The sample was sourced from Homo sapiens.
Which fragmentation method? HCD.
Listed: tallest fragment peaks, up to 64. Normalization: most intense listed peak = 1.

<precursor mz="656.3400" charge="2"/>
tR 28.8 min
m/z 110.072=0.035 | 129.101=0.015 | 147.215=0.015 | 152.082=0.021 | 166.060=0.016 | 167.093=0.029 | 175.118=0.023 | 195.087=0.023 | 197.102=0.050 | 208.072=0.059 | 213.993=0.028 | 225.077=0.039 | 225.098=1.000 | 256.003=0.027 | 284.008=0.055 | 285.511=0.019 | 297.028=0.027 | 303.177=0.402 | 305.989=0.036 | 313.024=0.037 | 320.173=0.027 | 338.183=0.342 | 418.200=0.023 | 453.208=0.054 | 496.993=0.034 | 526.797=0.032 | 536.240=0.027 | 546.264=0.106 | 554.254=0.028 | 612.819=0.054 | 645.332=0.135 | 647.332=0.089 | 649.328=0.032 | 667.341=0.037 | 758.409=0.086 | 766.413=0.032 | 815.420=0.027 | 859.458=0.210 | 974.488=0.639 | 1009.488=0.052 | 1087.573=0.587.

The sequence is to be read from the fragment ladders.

Precursor neutral mass is 1310.665 Da (m/z 656.3400, charge state 2+).

y-ion ladder, read starting at the C-terminus, from H2O plus a proton (19.018):
y1 175.118: +156.100 = R
y2 303.177: +128.059 = Q
y3 418.200: +115.023 = D
y4 546.264: +128.064 = Q
y5 645.332: +99.068 = V
y6 758.409: +113.077 = L/I
y7 859.458: +101.049 = T
y8 974.488: +115.030 = D
y9 1087.573: +113.085 = L/I
Delta (MH+ - last y): 224.10 = a mass that would fit H + S

Take a proton (1.007) as the start and read the b series from the N-terminus:
b2 225.098: +224.091 = a mass that would fit H + S
b3 338.183: +113.085 = L/I
b4 453.208: +115.025 = D
b5 554.254: +101.046 = T
b6 667.341: +113.087 = L/I
b7 766.413: +99.072 = V
b9 1009.488: +243.075 = a mass that would fit D + Q, or E + N
The whole peptide (MH+ - H2O) lies 284.17 above the last b ion, matching a mass that would fit Q + R

Combined: (224.091 Da)LDTLVQDQR. These steps give only the mass of each gap. L stands for leucine or isoleucine, which have the same mass.

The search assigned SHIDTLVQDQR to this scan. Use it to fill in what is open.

The gap of 224.091 is SH, calculated 224.091.
Calculated mass 1310.658 Da; observed 1310.665 Da.

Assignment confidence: 90%
Assigned peaks: {"225.098": "b2", "974.488": "y8", "1087.573": "y9", "303.177": "y2", "338.183": "b3", "859.458": "y7", "645.332": "y5", "546.264": "y4", "647.332": "prec-H2O²⁺", "758.409": "y6", "612.819": "y10²⁺", "453.208": "b4", "1009.488": "b9", "197.102": "a2", "667.341": "b6", "110.072": "imm. H", "766.413": "b7", "649.328": "b6-H2O", "554.254": "b5", "536.240": "b5-H2O", "320.173": "b3-H2O", "175.118": "y1", "418.200": "y3"}